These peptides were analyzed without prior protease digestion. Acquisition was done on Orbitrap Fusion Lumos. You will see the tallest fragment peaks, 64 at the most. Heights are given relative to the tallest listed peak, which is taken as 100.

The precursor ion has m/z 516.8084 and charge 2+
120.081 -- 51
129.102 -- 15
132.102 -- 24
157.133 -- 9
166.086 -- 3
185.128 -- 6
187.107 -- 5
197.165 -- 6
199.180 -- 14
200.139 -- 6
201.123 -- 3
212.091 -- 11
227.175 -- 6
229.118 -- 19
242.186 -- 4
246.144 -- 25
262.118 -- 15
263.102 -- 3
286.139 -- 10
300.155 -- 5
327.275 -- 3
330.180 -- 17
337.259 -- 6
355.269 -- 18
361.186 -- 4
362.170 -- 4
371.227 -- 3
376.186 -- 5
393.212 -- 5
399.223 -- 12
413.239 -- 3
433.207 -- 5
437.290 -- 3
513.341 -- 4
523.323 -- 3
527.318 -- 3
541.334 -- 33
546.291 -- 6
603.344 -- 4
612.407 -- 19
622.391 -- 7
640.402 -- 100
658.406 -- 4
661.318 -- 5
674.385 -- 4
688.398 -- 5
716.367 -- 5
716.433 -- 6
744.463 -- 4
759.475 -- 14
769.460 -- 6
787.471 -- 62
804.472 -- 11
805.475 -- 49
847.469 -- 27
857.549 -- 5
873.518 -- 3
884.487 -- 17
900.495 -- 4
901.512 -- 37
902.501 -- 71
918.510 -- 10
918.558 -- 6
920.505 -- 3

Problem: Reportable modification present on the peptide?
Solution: None.

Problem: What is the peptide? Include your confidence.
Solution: KLIGEVFNI
Probability: 99%
Alternatives: nothing close

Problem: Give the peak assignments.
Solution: 120.081 -> Imm-F, 132.102 -> y1, 199.180 -> internal LI-28, 227.175 -> internal LI, 229.118 -> y2-17, 242.186 -> b2, 246.144 -> y2, 262.118 -> internal FN, 286.139 -> internal GEV, 300.155 -> internal IGE, 327.275 -> a3, 337.259 -> b3-18, 355.269 -> b3, 361.186 -> internal VFN, 376.186 -> y3-17, 393.212 -> y3, 399.223 -> internal IGEV, 413.239 -> internal LIGE, 433.207 -> internal GEVF, 513.341 -> a5, 523.323 -> b5-18, 541.334 -> b5, 612.407 -> a6, 622.391 -> b6-18, 640.402 -> b6, 661.318 -> y6-17, 759.475 -> a7, 769.460 -> b7-18, 787.471 -> b7, 873.518 -> a8, 884.487 -> b8-17, 901.512 -> b8

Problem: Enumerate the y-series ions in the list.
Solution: y1, y2 and y3.